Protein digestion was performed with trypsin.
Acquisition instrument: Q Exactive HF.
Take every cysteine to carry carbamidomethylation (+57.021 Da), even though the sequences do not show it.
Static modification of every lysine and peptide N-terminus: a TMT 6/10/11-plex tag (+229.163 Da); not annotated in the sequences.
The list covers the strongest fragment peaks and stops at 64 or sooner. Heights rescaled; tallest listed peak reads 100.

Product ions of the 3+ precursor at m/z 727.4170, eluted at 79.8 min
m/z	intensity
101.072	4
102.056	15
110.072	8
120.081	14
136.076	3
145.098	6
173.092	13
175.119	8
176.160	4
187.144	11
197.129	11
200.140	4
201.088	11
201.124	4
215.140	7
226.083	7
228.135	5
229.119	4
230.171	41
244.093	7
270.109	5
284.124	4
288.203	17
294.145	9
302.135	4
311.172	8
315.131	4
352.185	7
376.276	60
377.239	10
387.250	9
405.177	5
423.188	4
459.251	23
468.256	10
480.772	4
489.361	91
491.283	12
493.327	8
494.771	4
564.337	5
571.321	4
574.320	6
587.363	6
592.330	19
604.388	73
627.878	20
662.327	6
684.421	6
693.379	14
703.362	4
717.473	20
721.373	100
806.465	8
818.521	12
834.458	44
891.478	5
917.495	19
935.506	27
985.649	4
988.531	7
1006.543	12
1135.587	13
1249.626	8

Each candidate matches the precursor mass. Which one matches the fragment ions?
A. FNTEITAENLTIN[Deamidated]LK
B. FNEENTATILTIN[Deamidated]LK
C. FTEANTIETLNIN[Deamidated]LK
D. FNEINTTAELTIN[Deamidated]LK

FNTEITAENLTIN[Deamidated]LK, option A. Totals of matched b and y ions: 14 for A, 8 for B, 7 for C and 8 for D.

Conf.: 99%
Annotated peaks: 102.056 Imm-E | 120.081 Imm-F | 145.098 internal-TA-CO | 173.092 internal-TA | 187.144 internal-IT-CO | 197.129 internal-IT-H2O | 200.140 internal-NL-CO | 201.088 internal-AE | 201.124 internal-IN[Deamidated]-CO | 215.140 internal-IT | 226.083 internal-EN-H2O | 228.135 internal-NL | 229.119 internal-IN[Deamidated] | 230.171 tag ion | 244.093 internal-EN | 284.124 internal-TAE-H2O | 302.135 internal-TAE | 315.131 internal-AEN | 376.276 y(1) | 377.239 b(1) | 489.361 y(2) | 491.283 b(2) | 564.337 a(3) | 574.320 b(3)-H2O | 587.363 y(3)-NH3 | 592.330 b(3) | 604.388 y(3) | 693.379 a(4) | 703.362 b(4)-H2O | 717.473 y(4) | 721.373 b(4) | 806.465 a(5) | 818.521 y(5) | 834.458 b(5) | 917.495 b(6)-H2O | 935.506 b(6) | 988.531 b(7)-H2O | 1006.543 b(7) | 1135.587 b(8) | 1249.626 b(9)